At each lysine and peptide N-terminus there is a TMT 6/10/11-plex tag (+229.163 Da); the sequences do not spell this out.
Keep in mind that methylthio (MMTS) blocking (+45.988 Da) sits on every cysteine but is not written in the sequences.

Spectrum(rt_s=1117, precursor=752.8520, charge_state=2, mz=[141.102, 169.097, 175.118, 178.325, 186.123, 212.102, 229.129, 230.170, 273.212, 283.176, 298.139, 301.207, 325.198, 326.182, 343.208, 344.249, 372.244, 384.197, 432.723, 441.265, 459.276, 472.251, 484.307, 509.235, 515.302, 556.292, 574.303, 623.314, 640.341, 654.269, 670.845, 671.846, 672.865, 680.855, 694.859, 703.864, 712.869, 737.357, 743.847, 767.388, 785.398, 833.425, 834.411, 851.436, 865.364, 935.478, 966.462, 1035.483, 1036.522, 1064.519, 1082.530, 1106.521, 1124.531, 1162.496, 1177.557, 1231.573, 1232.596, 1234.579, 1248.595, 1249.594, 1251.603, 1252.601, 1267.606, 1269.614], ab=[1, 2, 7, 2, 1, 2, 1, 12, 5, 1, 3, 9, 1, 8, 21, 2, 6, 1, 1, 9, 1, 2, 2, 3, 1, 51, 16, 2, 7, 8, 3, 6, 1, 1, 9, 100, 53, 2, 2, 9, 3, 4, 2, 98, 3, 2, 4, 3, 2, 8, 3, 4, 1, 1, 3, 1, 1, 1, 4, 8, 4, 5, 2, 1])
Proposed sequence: AAS[Phospho]DPNPAEPAR
Confidence in the match: 99%
Competing matches: none
Modifications: phosphorylation on S3
Chemical formula: C57[13C]4H99N17[15N]O24P
Calculated monoisotopic mass: 1503.6922 Da
Backbone bonds with an ion: 8 of 11
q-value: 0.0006
Precursor neutral mass: 1503.689 Da
Residues the ladder does not order: P5-N6, P7-A8, P10-A11
Matched peaks:
141.102,internal PA-CO
169.097,internal PA
175.118,y1
212.102,internal PN
229.129,y2-NH3
230.170,whole tag
273.212,a1
298.139,internal PAE
301.207,b1
325.198,y3-H2O
326.182,y3-NH3
343.208,y3
344.249,a2
372.244,b2
441.265,b3-H3PO4
472.251,y4
509.235,internal PNPAE
556.292,b4-H3PO4
623.314,y6-NH3
640.341,y6
654.269,b4
703.864,parent-H3PO4++
737.357,y7-NH3
743.847,parent-H2O++
767.388,b6-H3PO4
833.425,y8-H2O
834.411,y8-NH3
851.436,y8
865.364,b6
935.478,b8-H3PO4
966.462,y9
1035.483,y10-H3PO4
1064.519,b9-H3PO4
1106.521,y11-H3PO4
1162.496,b9

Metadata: The sample originates from Mus musculus. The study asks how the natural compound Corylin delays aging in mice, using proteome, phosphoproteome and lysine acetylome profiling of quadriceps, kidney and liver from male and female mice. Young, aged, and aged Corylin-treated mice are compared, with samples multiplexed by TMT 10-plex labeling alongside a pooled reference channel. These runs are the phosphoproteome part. Sample conditions: strain: C57BL/6J; material: quadriceps muscle; extract: TiO2 phosphopeptide enrichment (acetyl-lysine flow-through); sex: female; mixed groups: young, aged, aged + Corylin, pooled reference. Proteins were digested with trypsin. Acquisition instrument: Orbitrap Fusion Lumos.